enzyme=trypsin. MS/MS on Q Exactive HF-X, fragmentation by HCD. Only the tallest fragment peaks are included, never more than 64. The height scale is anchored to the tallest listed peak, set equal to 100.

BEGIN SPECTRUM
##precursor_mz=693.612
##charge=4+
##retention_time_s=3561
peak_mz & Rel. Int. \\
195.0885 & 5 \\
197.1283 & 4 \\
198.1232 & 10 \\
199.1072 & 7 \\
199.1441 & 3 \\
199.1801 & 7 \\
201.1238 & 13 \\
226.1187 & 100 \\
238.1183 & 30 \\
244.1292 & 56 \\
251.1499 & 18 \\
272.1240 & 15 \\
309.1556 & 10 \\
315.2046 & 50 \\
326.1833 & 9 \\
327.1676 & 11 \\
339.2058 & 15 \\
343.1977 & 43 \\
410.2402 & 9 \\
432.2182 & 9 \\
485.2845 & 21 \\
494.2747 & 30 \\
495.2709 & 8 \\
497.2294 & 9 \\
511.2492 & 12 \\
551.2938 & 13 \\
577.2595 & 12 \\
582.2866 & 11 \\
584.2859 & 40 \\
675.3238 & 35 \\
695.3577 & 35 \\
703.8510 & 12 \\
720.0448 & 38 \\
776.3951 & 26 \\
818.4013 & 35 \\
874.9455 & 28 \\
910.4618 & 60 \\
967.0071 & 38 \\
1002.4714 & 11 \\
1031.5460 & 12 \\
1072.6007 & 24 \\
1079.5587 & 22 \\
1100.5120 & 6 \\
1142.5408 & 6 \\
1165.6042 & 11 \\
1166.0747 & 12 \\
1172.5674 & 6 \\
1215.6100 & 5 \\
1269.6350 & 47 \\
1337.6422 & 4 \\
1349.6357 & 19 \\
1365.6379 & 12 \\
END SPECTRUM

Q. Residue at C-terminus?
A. L/I = leucine or isoleucine.

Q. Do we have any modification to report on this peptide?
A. The answer is no.

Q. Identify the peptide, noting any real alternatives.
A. VSGVVGDPQLALSAAHPGLGEAHNPAGHL
Conf.: very strong, 99%
Competing matches: none found

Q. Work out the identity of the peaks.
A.
* 326.18 = y3
* 494.27 = y5
* 1002.47 = y10
* 1172.57 = y12
* 1269.64 = y13
* 703.85 = y14^2+
* 818.40 = y17^2+
* 874.95 = y18^2+
* 910.46 = y19^2+
* 967.01 = y20^2+
* 1079.56 = y22^2+
* 720.04 = y22^3+
* 1165.60 = y24^2+
* 244.13 = b3
* 343.20 = b4
* 251.15 = y2-H2O
* 226.12 = b3-H2O
* 315.20 = a4
* 195.09 = internal-GH
* 199.14 = internal-VV
* 201.12 = internal-LS
* 272.12 = internal-VGD
* 339.21 = internal-PQL
* 410.24 = internal-PQLA